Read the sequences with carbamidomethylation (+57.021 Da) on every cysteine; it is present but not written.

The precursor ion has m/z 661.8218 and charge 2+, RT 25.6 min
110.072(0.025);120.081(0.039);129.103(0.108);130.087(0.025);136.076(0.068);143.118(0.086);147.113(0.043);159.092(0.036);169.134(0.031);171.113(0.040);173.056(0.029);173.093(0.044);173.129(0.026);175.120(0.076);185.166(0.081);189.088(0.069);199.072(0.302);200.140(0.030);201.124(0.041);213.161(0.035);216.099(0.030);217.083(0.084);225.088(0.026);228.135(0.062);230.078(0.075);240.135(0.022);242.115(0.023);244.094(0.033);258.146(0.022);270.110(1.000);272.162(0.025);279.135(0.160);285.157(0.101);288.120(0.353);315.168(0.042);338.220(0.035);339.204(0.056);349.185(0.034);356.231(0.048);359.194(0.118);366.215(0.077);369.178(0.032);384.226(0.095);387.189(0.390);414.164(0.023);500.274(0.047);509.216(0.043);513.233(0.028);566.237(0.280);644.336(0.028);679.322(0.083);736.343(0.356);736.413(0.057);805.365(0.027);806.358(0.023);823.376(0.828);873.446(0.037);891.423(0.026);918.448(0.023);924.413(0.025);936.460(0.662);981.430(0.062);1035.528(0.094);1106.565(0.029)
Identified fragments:
- 143.12: internal AV-CO
- 171.11: internal AV
- 173.09: internal TA
- 173.13: internal IS-CO
- 175.12: y1
- 185.17: internal VI-CO
- 189.09: a2
- 199.07: b2-H2O
- 201.12: internal IS
- 213.16: internal VI
- 217.08: b2
- 228.14: internal GIG
- 240.14: internal ISG-H2O
- 258.15: internal ISG
- 270.11: b3-H2O
- 272.16: internal TAV
- 288.12: b3
- 315.17: internal SGIG
- 349.19: y3
- 359.19: a4
- 369.18: b4-H2O
- 387.19: b4
- 500.27: b5
- 509.22: y4
- 566.24: y5
- 679.32: y6
- 736.34: y7
- 805.37: y8-H2O
- 823.38: y8
- 918.45: y9-H2O
- 936.46: y9
- 1035.53: y10
- 1106.57: y11
Plausible peptides:
* DTAVISGIGCSSR [confident]
Molecular formula: C52H91N17O21S | Calculated monoisotopic mass: 1321.6296 Da | Precursor mass error: -0.4 ppm | Intensity explained: 78% | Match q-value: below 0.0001 | Neutral mass: 1321.629 Da

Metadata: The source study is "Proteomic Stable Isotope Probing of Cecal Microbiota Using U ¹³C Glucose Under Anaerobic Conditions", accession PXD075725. The proteins were cleaved with trypsin. The instrument was Orbitrap Fusion Lumos, and the fragmentation method was HCD.